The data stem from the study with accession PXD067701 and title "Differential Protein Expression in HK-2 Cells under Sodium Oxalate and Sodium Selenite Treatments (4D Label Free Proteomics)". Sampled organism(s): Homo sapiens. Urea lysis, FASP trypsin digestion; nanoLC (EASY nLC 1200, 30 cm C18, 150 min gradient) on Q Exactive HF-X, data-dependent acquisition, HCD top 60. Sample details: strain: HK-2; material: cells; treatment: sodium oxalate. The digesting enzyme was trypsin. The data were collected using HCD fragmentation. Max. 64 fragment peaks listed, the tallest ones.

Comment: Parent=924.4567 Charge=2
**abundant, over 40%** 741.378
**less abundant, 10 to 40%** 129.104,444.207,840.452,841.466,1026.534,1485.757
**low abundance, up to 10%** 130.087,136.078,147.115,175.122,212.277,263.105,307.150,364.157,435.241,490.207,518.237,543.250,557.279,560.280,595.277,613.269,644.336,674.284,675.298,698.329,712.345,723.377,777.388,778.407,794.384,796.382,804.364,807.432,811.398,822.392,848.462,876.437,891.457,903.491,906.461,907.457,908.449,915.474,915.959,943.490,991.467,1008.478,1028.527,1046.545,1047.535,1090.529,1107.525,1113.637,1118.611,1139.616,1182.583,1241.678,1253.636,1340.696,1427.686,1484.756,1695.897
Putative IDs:
1) FDTGSSNLWVPSIHC[+57.0215]K	confident
Elemental formula: C82H122N22O25S; Mass error: +17.1 ppm; Intensity explained: 57%; Bond coverage: 11 of 15; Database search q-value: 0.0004; Protein: Cathepsin D (CTSD, P07339); Species: Homo sapiens; Neutral mass: 1846.899 Da
Explained peaks:
y1-H2O	129.104
y1-NH3	130.087
y1	147.115
b2	263.105
y2	307.150
b3	364.157
int(PSIH)	435.241
y3	444.207
b5-H2O	490.207
int(PSIHC[+57.0215])	595.277
y5	644.336
y6-H2O	723.377
y6	741.378
b8-H2O	804.364
y7	840.452
y8	1026.534
b10	1107.525
y9	1139.616
y11	1340.696
y13	1484.756
y13 13C	1485.757